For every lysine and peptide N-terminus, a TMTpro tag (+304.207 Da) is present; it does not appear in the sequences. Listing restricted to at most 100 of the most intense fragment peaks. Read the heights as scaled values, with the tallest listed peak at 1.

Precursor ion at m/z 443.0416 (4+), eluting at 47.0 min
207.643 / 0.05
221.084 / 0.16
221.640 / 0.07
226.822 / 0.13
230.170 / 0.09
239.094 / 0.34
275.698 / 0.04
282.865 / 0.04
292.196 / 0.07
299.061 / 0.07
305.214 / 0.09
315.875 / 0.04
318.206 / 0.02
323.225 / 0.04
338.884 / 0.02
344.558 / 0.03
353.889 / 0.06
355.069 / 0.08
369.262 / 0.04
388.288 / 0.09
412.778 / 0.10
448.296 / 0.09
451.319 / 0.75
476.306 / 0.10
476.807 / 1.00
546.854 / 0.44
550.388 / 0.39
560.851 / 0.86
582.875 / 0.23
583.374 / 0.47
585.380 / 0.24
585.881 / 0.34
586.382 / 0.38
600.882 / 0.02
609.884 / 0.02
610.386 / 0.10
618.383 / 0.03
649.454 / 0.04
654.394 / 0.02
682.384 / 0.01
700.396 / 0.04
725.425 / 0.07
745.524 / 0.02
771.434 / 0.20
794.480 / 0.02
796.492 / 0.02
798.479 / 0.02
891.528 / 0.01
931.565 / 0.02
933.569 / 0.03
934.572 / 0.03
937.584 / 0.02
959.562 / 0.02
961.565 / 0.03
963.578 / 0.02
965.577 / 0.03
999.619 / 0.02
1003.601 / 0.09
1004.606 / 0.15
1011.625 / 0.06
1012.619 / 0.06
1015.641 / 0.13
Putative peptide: KSAGPAVVK - 99%
Modified residues: only the fixed ones
Chemical formula: C62[13C]21H144N14[15N]6O20
Error: -1.1 ppm
Source protein: Small ribosomal subunit protein uS2 (rpsB, Q6MGY6)
Protein positions: 272-280
Taxon: Bdellovibrio bacteriovorus
Neutral mass: 1768.137 Da
Stretches of unproven order: P5-A6
Ion assignments: y1 at 451.319; y2 at 550.388; y2(2+) at 275.698; y3 at 649.454; b1(2+) at 369.262; b2(2+) at 412.778; b3(2+) at 448.296; b4(2+) at 476.807; b6(2+) at 560.851; b7(2+) at 610.386; tag ion at 305.214

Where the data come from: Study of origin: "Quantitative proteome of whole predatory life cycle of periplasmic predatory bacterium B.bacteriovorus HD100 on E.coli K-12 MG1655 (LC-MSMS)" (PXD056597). Biological source: Bdellovibrio bacteriovorus HD100. The sample: strain: HD100 and K-12 MG1655; material: cell pellet; genotype: wild type; medium: Ca/HEPES buffer. The digestion used trypsin. Mass spectrometer: Orbitrap Fusion Lumos.